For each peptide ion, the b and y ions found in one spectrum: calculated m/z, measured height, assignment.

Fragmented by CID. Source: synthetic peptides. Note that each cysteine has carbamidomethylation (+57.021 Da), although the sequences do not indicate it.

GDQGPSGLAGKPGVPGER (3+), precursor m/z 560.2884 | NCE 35
173.06	1	b2
229.62	2	y4(2+)
301.11	6	b3
356.19	14	y7(2+)
358.14	7	b4
420.24	2	y8(2+)
448.75	8	y9(2+)
458.24	11	y4
484.74	15	b11(2+)
540.81	4	y11(2+)
542.22	3	b6
569.32	4	y12(2+)
611.31	3	b14(2+)
612.84	2	y13(2+)
614.33	2	y6
661.36	53	y14(2+)
689.88	100	y15(2+)
711.38	21	y7
712.33	7	b8
753.90	10	y16(2+)
783.36	3	b9
840.38	2	b10
968.48	4	b11

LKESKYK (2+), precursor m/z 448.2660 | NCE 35
147.11	9	y1
242.19	23	b2
310.18	7	y2
371.23	12	b3
375.21	5	b6(2+)
391.72	23	y6(2+)
525.30	16	y4
586.36	9	b5
654.35	100	y5
749.42	21	b6
782.44	5	y6

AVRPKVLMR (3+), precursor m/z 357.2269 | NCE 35
171.11	6	b2
175.12	10	y1
210.13	5	y3(2+)
259.66	25	y4(2+)
276.68	9	b5(2+)
306.16	55	y2
326.22	68	b6(2+)
327.21	16	b3
372.23	7	y6(2+)
382.76	23	b7(2+)
419.24	100	y3
424.27	5	b4
448.28	3	b8(2+)
450.28	47	y7(2+)
499.82	29	y8(2+)
518.31	26	y4
552.36	57	b5
651.43	3	b6

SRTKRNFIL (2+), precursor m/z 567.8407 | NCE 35
244.14	17	b2
245.19	9	y2
315.20	12	b5(2+)
345.19	9	b3
372.22	21	b6(2+)
392.25	3	y3
445.75	43	b7(2+)
473.28	21	b4
502.29	100	b8(2+)
506.30	5	y4
524.32	14	y8(2+)
629.38	9	b5
662.40	14	y5
743.43	5	b6
790.49	17	y6
890.50	2	b7
891.54	43	y7
1003.58	3	b8